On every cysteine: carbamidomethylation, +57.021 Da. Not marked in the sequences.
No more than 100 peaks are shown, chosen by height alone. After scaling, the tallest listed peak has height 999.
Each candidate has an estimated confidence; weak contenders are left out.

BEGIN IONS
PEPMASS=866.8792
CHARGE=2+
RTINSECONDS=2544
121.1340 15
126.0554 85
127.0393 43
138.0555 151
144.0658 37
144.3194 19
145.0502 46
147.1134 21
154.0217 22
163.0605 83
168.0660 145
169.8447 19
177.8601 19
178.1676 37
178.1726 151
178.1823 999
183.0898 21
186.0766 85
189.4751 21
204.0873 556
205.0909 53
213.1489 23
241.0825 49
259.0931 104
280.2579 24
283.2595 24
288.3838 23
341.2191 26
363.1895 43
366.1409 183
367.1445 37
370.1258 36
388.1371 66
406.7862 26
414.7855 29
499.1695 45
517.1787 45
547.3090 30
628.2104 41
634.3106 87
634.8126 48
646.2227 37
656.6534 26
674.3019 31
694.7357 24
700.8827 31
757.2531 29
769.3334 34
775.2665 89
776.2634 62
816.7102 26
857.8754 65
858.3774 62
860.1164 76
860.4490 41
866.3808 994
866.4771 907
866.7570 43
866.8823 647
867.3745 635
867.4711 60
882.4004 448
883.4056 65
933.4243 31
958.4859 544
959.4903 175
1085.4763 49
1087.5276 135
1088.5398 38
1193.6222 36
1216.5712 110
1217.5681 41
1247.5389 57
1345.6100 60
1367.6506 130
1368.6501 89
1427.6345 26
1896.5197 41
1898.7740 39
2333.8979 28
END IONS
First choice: EEEEEEPDAQLASEK (99%)
Modifications: none
Precursor error: +6.7 ppm
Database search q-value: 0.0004
Residues whose order the peaks leave open: P7-Q10, L11-A12, S13-E14
Fragment matches: 958.4859 -> y9+, 959.4903 -> y9+ M+1, 1087.5276 -> y10+, 1216.5712 -> y11+, 259.0931 -> b2+, 775.2665 -> b6+, 388.1371 -> b3+, 857.8754 -> p-H2O++, 858.3774 -> p-H2O++ M+1, 776.2634 -> b6+ M+1, 1345.6100 -> y12+, 241.0825 -> b2-H2O+, 517.1787 -> b4+, 499.1695 -> b4-H2O+, 363.1895 -> y3+, 628.2104 -> b5-H2O+, 1217.5681 -> y11+ M+1, 1088.5398 -> y10+ M+1, 646.2227 -> b5+, 370.1258 -> b3-H2O+, 547.3090 -> y5+, 757.2531 -> b6-H2O+, 147.1134 -> y1+

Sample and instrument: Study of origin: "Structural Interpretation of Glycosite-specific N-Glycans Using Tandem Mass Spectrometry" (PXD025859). Proteins reduced (DTT), alkylated (iodoacetamide), trypsin digested twice, desalted on C18/HLB; intact glycopeptides enriched by Oasis MAX and/or ZIC-HILIC in different orders; some treated with exoglycosidases; LC-MS/MS on Orbitrap Fusion Lumos with stepped collision energy. Sample details: organism: Mus musculus; material: brain; treatment: fucosidase. The proteins had been digested by trypsin. Fragmentation was carried out by HCD, with Orbitrap Fusion Lumos as the instrument.